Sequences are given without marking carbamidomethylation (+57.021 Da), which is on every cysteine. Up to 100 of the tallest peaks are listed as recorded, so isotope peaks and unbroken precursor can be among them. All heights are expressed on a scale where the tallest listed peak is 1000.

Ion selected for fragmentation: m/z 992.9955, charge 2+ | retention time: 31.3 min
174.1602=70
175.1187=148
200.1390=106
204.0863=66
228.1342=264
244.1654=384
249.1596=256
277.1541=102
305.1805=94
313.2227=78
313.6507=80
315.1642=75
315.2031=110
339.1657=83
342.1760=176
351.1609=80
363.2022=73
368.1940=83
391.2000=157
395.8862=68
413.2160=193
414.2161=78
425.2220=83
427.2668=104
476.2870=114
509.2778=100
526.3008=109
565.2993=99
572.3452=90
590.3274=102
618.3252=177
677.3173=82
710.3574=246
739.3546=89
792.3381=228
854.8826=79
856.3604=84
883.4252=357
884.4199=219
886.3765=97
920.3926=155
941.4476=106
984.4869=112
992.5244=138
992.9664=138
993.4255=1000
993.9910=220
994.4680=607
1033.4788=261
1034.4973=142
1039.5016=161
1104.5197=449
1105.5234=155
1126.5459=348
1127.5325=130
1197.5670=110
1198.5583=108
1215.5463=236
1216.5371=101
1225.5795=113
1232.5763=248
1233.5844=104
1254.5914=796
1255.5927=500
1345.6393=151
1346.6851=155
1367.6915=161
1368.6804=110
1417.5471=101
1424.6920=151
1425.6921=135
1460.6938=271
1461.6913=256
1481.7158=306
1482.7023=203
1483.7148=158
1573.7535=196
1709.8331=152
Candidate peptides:
1) YIGGLGGIGASGVGSSSSYAPK (very likely)
Error: -6.9 ppm
Bonds covered: 14 of 21
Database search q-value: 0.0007
Observed mass: 1983.976 Da
Order taken from the database: Y1-I2, G12-V13, G14-S15, S18-Y19, P21-K22
Fragment assignments: 228.1342 (int(IGG)); 244.1654 (y2); 249.1596 (a2); 277.1541 (b2); 315.1642 (int(ASGV)); 315.2031 (y3); 363.2022 (a4); 391.2000 (b4); 565.2993 (y5); 590.3274 (a7); 618.3252 (b7); 739.3546 (y7); 883.4252 (y9); 984.4869 (parent-NH3++); 1039.5016 (y11); 1126.5459 (y12); 1197.5670 (y13); 1254.5914 (y14); 1255.5927 (y14 isotope); 1367.6915 (y15); 1424.6920 (y16); 1425.6921 (y16 isotope); 1481.7158 (y17)

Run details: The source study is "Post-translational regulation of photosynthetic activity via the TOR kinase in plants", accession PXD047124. The sample was taken from Nicotiana benthamiana. Sample details: material: leaf; treatment: biotin labelling; time: 2 h; extract: streptavidin enrichment of biotinylated proteins. The protease used was trypsin. Measured on Q Exactive (HCD).